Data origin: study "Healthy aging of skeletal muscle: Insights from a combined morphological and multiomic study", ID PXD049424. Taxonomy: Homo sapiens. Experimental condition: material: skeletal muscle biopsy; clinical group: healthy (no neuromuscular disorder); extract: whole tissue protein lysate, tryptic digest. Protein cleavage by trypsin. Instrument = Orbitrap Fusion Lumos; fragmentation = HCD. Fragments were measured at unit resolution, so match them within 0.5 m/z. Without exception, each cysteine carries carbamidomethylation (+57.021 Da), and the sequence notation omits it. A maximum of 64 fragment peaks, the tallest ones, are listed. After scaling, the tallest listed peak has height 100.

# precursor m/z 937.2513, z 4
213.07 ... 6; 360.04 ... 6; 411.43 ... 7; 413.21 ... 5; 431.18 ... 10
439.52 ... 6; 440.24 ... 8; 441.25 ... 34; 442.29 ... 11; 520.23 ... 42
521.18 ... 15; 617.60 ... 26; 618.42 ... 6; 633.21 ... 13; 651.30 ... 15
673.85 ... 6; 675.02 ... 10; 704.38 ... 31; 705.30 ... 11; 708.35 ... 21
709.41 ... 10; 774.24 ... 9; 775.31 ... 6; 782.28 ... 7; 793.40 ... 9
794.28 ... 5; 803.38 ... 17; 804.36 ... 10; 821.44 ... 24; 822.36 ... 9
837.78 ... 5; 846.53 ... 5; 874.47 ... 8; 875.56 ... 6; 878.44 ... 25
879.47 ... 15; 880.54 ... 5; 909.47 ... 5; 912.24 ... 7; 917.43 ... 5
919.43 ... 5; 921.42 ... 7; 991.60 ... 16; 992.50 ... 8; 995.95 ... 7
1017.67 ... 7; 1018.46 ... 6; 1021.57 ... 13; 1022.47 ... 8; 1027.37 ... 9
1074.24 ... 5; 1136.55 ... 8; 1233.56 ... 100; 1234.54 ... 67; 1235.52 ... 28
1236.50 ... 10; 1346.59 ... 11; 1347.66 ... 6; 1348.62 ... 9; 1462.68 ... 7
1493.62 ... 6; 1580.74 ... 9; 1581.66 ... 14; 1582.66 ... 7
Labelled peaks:
1233.56,y11+
1234.54,y11+ iso1
520.23,y4+
441.25,b5+
704.38,y6+
617.60,b14++ or y11++
878.44,b10+
821.44,b9+
708.35,b8+
803.38,y7+
991.60,b11+
879.47,b10+ iso1
651.30,b7+
1021.57,y9+
633.21,y5+
442.29,b5+ iso1
1346.59,y12+
705.30,y6+ iso1
675.02,b15++
709.41,b8+ iso1
804.36,y7+ iso1
822.36,b9+ iso1
1348.62,b15+
793.40,a9+
1580.74,y14+
1027.37,y18++
1022.47,y9+ iso1
874.47,y8+
1136.55,y10+
992.50,b11+ iso1
1017.67,b21-H2O++
411.43,b9++
1493.62,y13+
1347.66,y12+ iso1
875.56,y8+ iso1
673.85,y12++
413.21,a5+
846.53,b18++
1074.24,b22-H2O++
Interpretation: RGGAVPIGIGIGNADITEMQTISFIPDFAVAIPTFR isolated at M+1 (fairly confident)
Chemical formula: C170H270N44O49S | Monoisotopic mass: 3743.9709 Da | Explained intensity: 76% | Taxon: Homo sapiens | Neutral mass: 3744.976 Da (M+1 peak) | Order taken from the database: R1-V5, P6-I7, G12-D15, I16-E18, M19-I22, P33-R36